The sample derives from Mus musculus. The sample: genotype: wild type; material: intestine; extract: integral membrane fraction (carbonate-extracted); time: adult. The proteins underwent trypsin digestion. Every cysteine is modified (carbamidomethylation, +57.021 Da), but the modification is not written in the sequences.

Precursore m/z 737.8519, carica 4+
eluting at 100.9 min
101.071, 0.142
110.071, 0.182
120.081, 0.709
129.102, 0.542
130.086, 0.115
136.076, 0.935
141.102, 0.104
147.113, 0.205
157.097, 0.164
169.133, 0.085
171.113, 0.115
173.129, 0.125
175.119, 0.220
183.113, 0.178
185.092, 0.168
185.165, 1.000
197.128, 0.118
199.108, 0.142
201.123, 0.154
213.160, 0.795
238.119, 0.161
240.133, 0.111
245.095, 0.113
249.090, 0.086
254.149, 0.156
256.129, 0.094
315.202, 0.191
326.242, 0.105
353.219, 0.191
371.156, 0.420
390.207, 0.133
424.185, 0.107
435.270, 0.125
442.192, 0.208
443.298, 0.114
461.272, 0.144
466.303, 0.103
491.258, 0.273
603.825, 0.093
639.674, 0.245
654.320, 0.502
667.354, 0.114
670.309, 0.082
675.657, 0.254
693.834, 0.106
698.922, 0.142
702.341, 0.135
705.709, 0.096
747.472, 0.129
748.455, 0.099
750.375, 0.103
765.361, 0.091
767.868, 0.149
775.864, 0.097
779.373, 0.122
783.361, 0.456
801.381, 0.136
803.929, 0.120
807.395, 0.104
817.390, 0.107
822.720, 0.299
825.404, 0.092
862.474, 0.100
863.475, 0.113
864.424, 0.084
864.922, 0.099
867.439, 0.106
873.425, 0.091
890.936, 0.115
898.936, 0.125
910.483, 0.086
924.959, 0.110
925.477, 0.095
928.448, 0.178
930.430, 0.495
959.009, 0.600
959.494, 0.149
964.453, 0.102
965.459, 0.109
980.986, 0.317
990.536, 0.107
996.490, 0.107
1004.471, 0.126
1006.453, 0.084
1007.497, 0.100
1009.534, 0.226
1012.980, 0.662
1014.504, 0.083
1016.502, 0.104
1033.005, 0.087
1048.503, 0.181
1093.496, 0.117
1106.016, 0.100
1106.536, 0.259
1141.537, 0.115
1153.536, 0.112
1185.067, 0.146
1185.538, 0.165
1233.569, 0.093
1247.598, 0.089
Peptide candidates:
* GGKPLIM[Oxidation]YVCHNLGGNQYFEYTSQR - very high, 99%
Formula: C130H194N36O39S2; Monoisotopic mass: 2947.3745 Da; Bonds covered: 12 of 24; Protein: Polypeptide N-acetylgalactosaminyltransferase 6 (Galnt6, Q8C7U7); Position in protein: 518-542; Taxon: Mus musculus; Measured neutral mass: 2947.378 Da
Peaks accounted for: 175.119: y1; 390.207: y3; 491.258: y4; 654.320: y5; 783.361: y6; 930.430: y7; 1093.496: y8; 964.453: y24+++; 693.834: b12++; 750.375: b13++; 807.395: b15++; 864.424: b16++; 928.448: b17++; 765.361: y6-H2O; 435.270: b5-H2O; 101.071: imm(Q); 110.071: imm(H); 120.081: imm(F); 136.076: imm(Y); 864.922: b16++ 13C
Probable second peptide in the scan: VIISAPSADAPMFVM[Oxidation]GVNHEKYDNSLK, charge 4, m/z 738.12; its peaks: 147.113: y1; 213.160: b2; 326.242: b3; 461.272: y4; 996.490: y8; 1247.598: y10